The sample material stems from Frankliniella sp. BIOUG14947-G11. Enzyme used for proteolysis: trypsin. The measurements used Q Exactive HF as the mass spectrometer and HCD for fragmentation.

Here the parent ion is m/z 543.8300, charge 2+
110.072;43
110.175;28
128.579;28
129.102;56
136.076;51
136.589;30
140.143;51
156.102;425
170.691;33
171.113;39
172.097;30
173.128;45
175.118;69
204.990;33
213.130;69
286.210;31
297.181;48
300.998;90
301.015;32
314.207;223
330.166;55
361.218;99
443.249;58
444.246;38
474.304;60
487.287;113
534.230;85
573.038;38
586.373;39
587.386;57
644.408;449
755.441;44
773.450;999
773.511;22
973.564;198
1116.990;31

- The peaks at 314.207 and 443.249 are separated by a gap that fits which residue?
  Between the peaks lies a gap of 129.042, matching glutamate (E), for which the residue mass is 129.043.

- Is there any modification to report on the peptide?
  Yes: lactylation on K2.

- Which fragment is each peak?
  175.118: y1
361.218: y3
474.304: y4
587.386: y5
644.408: y6
773.450: y7
973.564: y8
487.287: y8²⁺
314.207: b2
443.249: b3
755.441: y7-H2O
297.181: b2-NH3
286.210: a2
171.113: int GL
330.166: int K[Lactyl]E

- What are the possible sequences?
  IK[Lactyl]EGLISVR
Conf.: 0.90
Competing matches: n/a

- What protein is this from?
  Multifunctional fusion protein (LOC113205495, A0A9C6XS91, Frankliniella occidentalis), residues 368 to 376.

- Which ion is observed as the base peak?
  That peak, m/z 773.450, is y7: the last 7 residues (EGLISVR), charge 1+.